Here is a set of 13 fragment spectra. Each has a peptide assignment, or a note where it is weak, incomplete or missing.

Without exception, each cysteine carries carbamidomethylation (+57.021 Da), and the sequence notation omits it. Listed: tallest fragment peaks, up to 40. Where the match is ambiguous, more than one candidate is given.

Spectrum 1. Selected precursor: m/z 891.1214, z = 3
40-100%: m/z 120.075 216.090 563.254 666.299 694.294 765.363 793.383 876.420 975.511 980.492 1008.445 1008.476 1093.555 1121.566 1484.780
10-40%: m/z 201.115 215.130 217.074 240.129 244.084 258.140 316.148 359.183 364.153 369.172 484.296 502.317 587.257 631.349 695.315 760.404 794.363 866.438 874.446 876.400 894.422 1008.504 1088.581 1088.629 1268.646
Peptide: RDSFGMVTNLFTDVITNEELLEK
Probability correct: 0.90
Matched intensity: 35% | Backbone bonds with an ion: 9 of 22 | Source protein: Catabolic NAD-specific glutamate dehydrogenase RocG (rocG, P39633)
Assigned peaks: 258.140 = y2-18 | 316.148 = TDV internal | 502.317 = y4 | 563.254 = b5 | 666.299 = a6 | 694.294 = b6 | 760.404 = y6 | 874.446 = y7 | 876.400 = b8-18 | 894.422 = b8 | 975.511 = y8 | 1008.445 = b9 | 1088.581 = y9

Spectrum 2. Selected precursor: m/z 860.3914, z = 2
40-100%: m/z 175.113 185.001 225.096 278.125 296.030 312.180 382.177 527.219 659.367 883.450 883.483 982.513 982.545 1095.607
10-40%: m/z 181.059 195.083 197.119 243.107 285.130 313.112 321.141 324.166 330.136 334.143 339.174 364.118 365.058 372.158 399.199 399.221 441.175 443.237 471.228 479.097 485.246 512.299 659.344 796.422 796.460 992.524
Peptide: S[Phospho]QSNQIVSHFLSHR
Probability correct: 0.85
Other candidates: SQS[Phospho]NQIVSHFLSHR [0.10]
Matched intensity: 33% | Backbone bonds with an ion: 7 of 13
Assigned peaks, assuming the first: 312.180 = y2 | 324.166 = VSH internal | 382.177 = y3-17 | 512.299 = y4 | 527.219 = b5-98 | 659.367 = y5 | 796.422 = y6 | 883.450 = y7 | 982.513 = y8 | 1095.607 = y9

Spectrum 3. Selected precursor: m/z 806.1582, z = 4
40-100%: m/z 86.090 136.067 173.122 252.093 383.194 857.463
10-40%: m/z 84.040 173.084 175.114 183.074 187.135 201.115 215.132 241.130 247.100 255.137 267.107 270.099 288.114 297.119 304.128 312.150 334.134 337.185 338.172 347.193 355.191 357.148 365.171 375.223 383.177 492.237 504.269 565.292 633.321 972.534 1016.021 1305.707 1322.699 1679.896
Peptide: EASILSLEQGYTSYTANAGLYSLREEISR
Probability correct: 0.60
Assigned peaks: 183.074 = b2-18 | 288.114 = b3 | 383.194 = b4-18 | 504.269 = y4 | 633.321 = y5 | 1016.021 = y18^2 | 1322.699 = y11 | 1679.896 = y15

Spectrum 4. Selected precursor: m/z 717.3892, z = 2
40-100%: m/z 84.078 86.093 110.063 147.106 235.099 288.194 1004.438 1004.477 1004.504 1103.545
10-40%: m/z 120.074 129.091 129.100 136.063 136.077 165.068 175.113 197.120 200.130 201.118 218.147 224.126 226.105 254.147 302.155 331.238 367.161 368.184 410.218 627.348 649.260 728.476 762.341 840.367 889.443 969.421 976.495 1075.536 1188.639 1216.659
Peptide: DFDDRLIEVLAK
Probability correct: 0.90
Matched intensity: 14% | Backbone bonds with an ion: 5 of 11 | Source protein: tRNA-2-methylthio-N(6)-dimethylallyladenosine synthase (miaB, O31778)
Assigned peaks: 218.147 = y2 | 331.238 = y3 | 649.260 = b5 | 762.341 = b6 | 1004.477 = b8 | 1103.545 = b9

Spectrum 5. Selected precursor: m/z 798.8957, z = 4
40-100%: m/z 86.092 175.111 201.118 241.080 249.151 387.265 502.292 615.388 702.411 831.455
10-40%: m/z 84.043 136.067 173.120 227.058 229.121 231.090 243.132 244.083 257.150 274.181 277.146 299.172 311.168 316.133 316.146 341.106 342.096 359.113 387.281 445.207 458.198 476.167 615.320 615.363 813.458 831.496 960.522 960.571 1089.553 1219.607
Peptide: YLLANGLGSDTDIAVQDDIEEEESLDIVR
Probability correct: 0.60
Assigned peaks: 84.043 = E-18 immonium | 299.172 = LAN internal | 387.265 = y3 | 502.292 = y4 | 615.320 = b6-17 | 615.388 = y5 | 702.411 = y6 | 813.458 = y7-18 | 831.455 = y7 | 1089.553 = y9

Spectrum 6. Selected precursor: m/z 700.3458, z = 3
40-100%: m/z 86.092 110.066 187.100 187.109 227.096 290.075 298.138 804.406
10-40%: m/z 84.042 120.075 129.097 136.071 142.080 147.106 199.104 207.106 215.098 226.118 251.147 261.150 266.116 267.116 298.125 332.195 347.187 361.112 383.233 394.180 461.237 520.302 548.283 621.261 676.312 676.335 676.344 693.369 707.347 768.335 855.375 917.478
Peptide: DVPEALHQQILSFCEANK
Probability correct: 0.90
Matched intensity: 14% | Backbone bonds with an ion: 5 of 17 | Source protein: Surfactin synthase subunit 1 (srfAA, P27206)
Assigned peaks: 187.109 = a2 | 332.195 = y3 | 461.237 = y4 | 621.261 = y5 | 768.335 = y6 | 855.375 = y7

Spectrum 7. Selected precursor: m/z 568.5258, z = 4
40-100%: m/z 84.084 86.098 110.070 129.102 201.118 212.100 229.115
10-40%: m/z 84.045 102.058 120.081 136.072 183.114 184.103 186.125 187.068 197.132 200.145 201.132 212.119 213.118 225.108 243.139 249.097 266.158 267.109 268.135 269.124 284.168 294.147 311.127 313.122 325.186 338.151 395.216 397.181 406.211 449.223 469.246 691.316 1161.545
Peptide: DLEGVSGPNLQEVGGKYDEHK
Probability correct: 0.60
Assigned peaks: 84.045 = E-18 immonium | 86.098 = L/I immonium | 110.070 = H immonium | 129.102 = y1-18 | 229.115 = b2 | 284.168 = y2 | 691.316 = y5 | 1161.545 = y10

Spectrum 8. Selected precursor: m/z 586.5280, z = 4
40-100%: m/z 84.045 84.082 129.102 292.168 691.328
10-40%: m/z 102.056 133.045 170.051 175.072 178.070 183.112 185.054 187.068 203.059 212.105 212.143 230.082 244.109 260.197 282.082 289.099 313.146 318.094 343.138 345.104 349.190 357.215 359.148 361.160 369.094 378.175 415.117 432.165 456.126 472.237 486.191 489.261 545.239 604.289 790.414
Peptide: KYKPNM[Oxidation]TCQVTGEVSDDNLK
Probability correct: 0.90
Matched intensity: 50% | Backbone bonds with an ion: 5 of 19 | Source protein: Transition state regulatory protein AbrB (abrB, P08874)
Assigned peaks: 84.045 = E-18 immonium | 84.082 = K-17 immonium | 102.056 = E immonium | 129.102 = y1-18 | 133.045 = C(cam) immonium | 260.197 = y2 | 292.168 = b2 | 318.094 = SDD internal | 345.104 = DDN internal | 357.215 = y3-17 | 472.237 = y4-17 | 489.261 = y4 | 604.289 = y5 | 691.328 = y6

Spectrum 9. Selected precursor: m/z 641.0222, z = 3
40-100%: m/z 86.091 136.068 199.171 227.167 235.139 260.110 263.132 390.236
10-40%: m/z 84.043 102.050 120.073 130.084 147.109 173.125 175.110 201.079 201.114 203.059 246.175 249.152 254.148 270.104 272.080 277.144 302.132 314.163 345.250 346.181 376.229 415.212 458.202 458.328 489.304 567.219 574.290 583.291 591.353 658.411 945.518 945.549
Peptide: IIYVVSDSVGETAELVVK
Probability correct: 0.90
Matched intensity: 20% | Backbone bonds with an ion: 6 of 17 | Source protein: Putative pyruvate, phosphate dikinase regulatory protein (yqfL, P54470)
Assigned peaks: 84.043 = E-18 immonium | 130.084 = y1-17 | 173.125 = y3^2 | 345.250 = y3 | 390.236 = b3 | 458.328 = y4 | 489.304 = b4 | 658.411 = y6 | 945.518 = y9

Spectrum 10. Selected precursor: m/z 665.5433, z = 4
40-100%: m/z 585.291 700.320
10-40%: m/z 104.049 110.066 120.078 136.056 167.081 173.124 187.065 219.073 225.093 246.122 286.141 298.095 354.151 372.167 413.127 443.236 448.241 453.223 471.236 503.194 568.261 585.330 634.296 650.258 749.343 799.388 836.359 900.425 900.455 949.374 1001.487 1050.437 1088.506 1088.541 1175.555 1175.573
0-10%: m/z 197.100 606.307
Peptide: VFSHYDSMTVGEMSSTTVDHCIR
Probability correct: 0.99
Matched intensity: 57% | Backbone bonds with an ion: 11 of 22 | Source protein: Trehalose-6-phosphate hydrolase (treA, P39795)
Assigned peaks: 286.141 = VGE internal | 298.095 = HC internal | 372.167 = FSH internal | 413.127 = DHC internal | 448.241 = y3 | 453.223 = b4-18 | 471.236 = b4 | 568.261 = y4-17 | 585.291 = y4 | 606.307 = a5 | 634.296 = b5 | 700.320 = y5 | 799.388 = y6 | 836.359 = b7 | 900.425 = y7 | 949.374 = b8-18 | 1001.487 = y8 | 1050.437 = b9-18 | 1088.506 = y9 | 1175.555 = y10

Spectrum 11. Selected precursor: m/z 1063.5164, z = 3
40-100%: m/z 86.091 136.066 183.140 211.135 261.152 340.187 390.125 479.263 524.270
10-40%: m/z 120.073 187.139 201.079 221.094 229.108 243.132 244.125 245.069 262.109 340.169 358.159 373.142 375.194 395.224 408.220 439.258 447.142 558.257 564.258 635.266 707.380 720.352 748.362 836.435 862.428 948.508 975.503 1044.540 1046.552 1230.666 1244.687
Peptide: EDYGIAENFLYTLNGEEPSPIEVEAFNK
Probability correct: 0.60
Assigned peaks: 244.125 = y2-17 | 261.152 = y2 | 340.187 = PIE internal | 358.159 = EVE internal | 390.125 = b3-18 | 408.220 = y3 | 439.258 = PIEV internal | 447.142 = b4-18 | 479.263 = y4 | 524.270 = PSPIE internal | 707.380 = y6 | 1046.552 = y9

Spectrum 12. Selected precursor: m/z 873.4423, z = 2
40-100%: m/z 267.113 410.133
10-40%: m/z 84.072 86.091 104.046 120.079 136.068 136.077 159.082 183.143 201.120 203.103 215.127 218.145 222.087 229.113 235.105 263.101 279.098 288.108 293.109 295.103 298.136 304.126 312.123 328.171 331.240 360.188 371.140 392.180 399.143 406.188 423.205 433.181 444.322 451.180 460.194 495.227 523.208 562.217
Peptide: MYDIVTEGTYEIIAK
Probability correct: 0.30
Other candidates: MYDIVTEGTYELIAK [0.30]
Assigned peaks, assuming the first: 136.077 = Y immonium | 201.120 = y2-17 | 267.113 = a2 | 331.240 = y3 | 392.180 = YDI internal | 410.133 = b3 | 444.322 = y4 | 451.180 = EGTY internal

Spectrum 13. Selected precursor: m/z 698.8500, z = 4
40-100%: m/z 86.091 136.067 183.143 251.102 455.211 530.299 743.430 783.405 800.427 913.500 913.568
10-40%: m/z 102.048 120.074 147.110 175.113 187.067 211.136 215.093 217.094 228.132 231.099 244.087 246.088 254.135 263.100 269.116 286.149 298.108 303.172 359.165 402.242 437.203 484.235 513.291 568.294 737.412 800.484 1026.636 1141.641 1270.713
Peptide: ETALSAFDAQDYPLEDLIGNVQVQR
Probability correct: 0.90
Matched intensity: 41% | Backbone bonds with an ion: 8 of 24 | Source protein: Surfactin synthase subunit 1 (srfAA, P27206)
Assigned peaks: 231.099 = b2 | 286.149 = y2-17 | 303.172 = y2 | 402.242 = y3 | 455.211 = PLED internal | 484.235 = b5-18 | 530.299 = y4 | 568.294 = PLEDL internal | 743.430 = y6 | 783.405 = y7-17 | 800.427 = y7 | 913.500 = y8 | 1141.641 = y10

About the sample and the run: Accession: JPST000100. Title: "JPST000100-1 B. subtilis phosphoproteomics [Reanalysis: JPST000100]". Organism: Bacillus subtilis. Digested with trypsin. Instrument: TripleTOF 5600.